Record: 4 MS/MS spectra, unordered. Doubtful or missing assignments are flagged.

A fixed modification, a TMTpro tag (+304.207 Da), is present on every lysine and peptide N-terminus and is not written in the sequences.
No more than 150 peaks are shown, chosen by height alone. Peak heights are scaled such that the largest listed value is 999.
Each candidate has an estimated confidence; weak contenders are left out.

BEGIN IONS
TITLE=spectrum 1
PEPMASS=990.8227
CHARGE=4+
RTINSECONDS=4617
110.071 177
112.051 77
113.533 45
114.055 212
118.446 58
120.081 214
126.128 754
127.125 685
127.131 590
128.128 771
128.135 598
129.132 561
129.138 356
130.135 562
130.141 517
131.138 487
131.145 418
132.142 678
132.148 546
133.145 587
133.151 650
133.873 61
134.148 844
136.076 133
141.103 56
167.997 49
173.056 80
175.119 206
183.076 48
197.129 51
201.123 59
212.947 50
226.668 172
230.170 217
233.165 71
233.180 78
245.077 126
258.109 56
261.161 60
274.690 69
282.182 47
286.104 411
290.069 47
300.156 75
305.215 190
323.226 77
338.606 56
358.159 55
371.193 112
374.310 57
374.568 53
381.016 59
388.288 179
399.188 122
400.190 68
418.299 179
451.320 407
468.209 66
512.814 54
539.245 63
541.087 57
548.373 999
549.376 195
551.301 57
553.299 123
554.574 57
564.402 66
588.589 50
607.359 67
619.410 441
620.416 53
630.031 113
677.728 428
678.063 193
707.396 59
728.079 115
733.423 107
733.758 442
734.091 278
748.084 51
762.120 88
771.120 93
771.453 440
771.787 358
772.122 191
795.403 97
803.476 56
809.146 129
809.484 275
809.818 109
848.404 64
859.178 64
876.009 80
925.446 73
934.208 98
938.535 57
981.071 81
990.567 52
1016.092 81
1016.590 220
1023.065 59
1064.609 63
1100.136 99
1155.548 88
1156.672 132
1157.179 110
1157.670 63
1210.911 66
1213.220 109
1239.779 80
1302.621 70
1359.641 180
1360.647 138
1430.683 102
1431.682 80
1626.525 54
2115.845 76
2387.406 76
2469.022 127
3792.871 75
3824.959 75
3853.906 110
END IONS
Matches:
1. KAFEEAEKNAPAIIFIDELDAIAPK (fairly confident)
Modifications: only the fixed ones
Cleavages seen: 11 of 24
Labelled peaks:
120.081: Imm-F
126.128: tag reporter
127.125: tag reporter
127.131: tag reporter
128.128: tag reporter
128.135: tag reporter
129.132: tag reporter
129.138: tag reporter
130.135: tag reporter
130.141: tag reporter
131.138: tag reporter
131.145: tag reporter
132.142: tag reporter
132.148: tag reporter
133.145: tag reporter
133.151: tag reporter
134.148: tag reporter
274.690: y2(2+)
282.182: PAI internal
300.156: LDA internal
305.215: whole tag
358.159: IDE internal
371.193: DAIA internal
451.320: y1
548.373: y2
549.376: y2 iso1
607.359: b5(2+)
619.410: y3
620.416: y3 iso1
677.728: b10(3+)
678.063: b10(3+) iso1
707.396: b7(2+)
733.758: b12(3+)
734.091: b12(3+) iso1
771.453: b13(3+)
771.787: b13(3+) iso1
772.122: b13(3+) iso2
809.146: b14(3+)
809.484: b14(3+) iso1
809.818: b14(3+) iso2
934.208: b17(3+)
1016.092: b10(2+)
1064.609: b11(2+)
1100.136: b12(2+)
1156.672: b13(2+)
1157.179: b13(2+) iso1
1213.220: b14(2+)

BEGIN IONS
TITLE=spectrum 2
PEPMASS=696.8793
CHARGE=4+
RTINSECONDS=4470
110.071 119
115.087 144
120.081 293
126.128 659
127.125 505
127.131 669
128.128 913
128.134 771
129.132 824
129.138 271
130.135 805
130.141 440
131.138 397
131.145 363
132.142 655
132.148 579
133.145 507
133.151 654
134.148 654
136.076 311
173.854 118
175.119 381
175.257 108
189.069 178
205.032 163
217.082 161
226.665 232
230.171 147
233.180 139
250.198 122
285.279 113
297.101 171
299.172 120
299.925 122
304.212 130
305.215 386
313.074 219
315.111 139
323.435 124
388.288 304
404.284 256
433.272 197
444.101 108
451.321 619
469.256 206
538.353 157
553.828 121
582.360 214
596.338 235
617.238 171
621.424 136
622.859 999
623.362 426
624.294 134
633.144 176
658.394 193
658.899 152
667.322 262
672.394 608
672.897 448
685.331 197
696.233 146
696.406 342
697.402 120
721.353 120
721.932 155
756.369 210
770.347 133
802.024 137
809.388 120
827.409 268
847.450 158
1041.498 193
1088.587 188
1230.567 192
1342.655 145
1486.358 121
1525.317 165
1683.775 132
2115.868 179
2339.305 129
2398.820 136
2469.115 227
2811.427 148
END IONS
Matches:
1. AGYTDKVVIGMDVAASEFFR (confident)
Modifications: only the fixed ones
Cleavages seen: 11 of 19
Labelled peaks:
120.081: Imm-F
126.128: tag reporter
127.125: tag reporter
127.131: tag reporter
128.128: tag reporter
128.134: tag reporter
129.132: tag reporter
129.138: tag reporter
130.135: tag reporter
130.141: tag reporter
131.138: tag reporter
131.145: tag reporter
132.142: tag reporter
132.148: tag reporter
133.145: tag reporter
133.151: tag reporter
134.148: tag reporter
136.076: Imm-Y
175.119: y1
305.215: whole tag
433.272: b2
469.256: y3
596.338: b3
622.859: b6(2+)
623.362: b6(2+) iso1
667.322: y5-H2O
672.394: b7(2+)
672.897: b7(2+) iso1
685.331: y5
721.353: y13(2+)
721.932: b8(2+)
756.369: y6
809.388: y7-H2O
827.409: y7
1041.498: y9
1342.655: y12

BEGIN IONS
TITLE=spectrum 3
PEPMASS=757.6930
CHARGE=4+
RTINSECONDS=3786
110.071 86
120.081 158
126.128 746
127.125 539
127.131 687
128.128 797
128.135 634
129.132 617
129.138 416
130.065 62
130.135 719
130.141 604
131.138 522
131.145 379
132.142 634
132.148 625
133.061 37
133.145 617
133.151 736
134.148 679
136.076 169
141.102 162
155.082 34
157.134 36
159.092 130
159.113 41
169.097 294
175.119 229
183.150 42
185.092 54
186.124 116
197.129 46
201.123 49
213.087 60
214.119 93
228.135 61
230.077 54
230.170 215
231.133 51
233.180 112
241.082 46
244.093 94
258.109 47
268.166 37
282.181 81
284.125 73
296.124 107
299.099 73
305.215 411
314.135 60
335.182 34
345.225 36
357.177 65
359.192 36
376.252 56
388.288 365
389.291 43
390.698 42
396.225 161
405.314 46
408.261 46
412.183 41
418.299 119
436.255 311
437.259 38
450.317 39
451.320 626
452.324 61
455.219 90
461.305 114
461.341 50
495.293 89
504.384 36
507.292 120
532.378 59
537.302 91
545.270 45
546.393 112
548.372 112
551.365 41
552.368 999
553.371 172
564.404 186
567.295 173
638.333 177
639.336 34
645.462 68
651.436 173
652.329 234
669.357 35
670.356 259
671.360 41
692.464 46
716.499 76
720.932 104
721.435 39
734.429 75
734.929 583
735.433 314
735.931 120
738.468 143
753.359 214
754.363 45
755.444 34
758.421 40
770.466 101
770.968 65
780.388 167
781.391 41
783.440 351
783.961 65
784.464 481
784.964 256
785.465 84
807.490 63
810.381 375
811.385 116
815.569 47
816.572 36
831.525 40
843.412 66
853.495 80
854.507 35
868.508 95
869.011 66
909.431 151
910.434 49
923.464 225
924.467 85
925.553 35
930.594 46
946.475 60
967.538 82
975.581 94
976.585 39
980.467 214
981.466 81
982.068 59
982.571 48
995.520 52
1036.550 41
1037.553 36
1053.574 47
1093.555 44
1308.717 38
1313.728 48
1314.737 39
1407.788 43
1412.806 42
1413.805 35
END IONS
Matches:
1. MMANGILKVPAINVNDSVTK (confident)
Modifications: only the fixed ones
Cleavages seen: 9 of 19
Labelled peaks:
126.128: tag reporter
127.125: tag reporter
127.131: tag reporter
128.128: tag reporter
128.135: tag reporter
129.132: tag reporter
129.138: tag reporter
130.135: tag reporter
130.141: tag reporter
131.138: tag reporter
131.145: tag reporter
132.142: tag reporter
132.148: tag reporter
133.145: tag reporter
133.151: tag reporter
134.148: tag reporter
268.166: VPA internal
282.181: PAI internal
305.215: whole tag
396.225: PAIN internal
408.261: a1
436.255: b1
437.259: b1 iso1
451.320: y1
452.324: y1 iso1
495.293: PAINV internal
552.368: y2
553.371: y2 iso1
567.295: b2
638.333: b3
639.336: b3 iso1
645.462: LKV internal
651.436: y3
716.499: GILK internal
738.468: y4
853.495: y5
967.538: y6

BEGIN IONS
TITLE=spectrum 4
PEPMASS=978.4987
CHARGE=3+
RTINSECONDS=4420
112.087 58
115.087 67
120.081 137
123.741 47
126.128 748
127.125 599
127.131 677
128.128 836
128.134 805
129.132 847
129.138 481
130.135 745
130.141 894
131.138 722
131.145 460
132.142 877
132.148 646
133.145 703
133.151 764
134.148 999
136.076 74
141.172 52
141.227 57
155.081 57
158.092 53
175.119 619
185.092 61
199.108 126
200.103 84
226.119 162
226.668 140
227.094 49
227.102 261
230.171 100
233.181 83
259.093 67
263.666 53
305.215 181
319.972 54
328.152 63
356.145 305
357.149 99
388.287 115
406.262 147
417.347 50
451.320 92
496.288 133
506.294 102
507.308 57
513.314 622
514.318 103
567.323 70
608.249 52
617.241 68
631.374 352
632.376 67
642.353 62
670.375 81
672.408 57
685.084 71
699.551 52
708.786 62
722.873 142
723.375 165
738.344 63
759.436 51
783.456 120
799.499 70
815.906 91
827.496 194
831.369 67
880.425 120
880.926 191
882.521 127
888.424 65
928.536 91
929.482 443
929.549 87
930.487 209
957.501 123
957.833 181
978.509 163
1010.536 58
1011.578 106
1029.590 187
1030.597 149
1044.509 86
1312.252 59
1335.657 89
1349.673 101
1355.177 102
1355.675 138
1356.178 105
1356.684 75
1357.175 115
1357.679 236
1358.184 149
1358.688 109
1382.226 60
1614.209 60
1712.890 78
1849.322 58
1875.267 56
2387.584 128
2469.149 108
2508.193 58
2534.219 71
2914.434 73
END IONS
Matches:
1. TTYLVLDEADRMLDM[Oxidation]GFEPQIR (leaning)
2. TTYLVLDEADRM[Oxidation]LDMGFEPQIR (doubtful)
Positional isomers that this scan does not fully resolve.
Labelled peaks for the first candidate:
112.087: Imm-R-NH3
120.081: Imm-F
126.128: tag reporter
127.125: tag reporter
127.131: tag reporter
128.128: tag reporter
128.134: tag reporter
129.132: tag reporter
129.138: tag reporter
130.135: tag reporter
130.141: tag reporter
131.138: tag reporter
131.145: tag reporter
132.142: tag reporter
132.148: tag reporter
133.145: tag reporter
133.151: tag reporter
134.148: tag reporter
136.076: Imm-Y
158.092: y1-NH3
175.119: y1
305.215: whole tag
406.262: b1
496.288: y4-NH3
507.308: b2
513.314: y4
514.318: y4 iso1
642.353: y5
670.375: b3
783.456: b4
882.521: b5
929.482: y8-CH4SO
930.487: y8-CH4SO iso1
1044.509: b15(2+)
1712.890: b12

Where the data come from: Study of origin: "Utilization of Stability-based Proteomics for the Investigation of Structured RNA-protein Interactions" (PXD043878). Organism(s): Homo sapiens. Digestion of the proteins employed trypsin. The mass spectrometer used was Orbitrap Exploris 480, with HCD as the fragmentation method.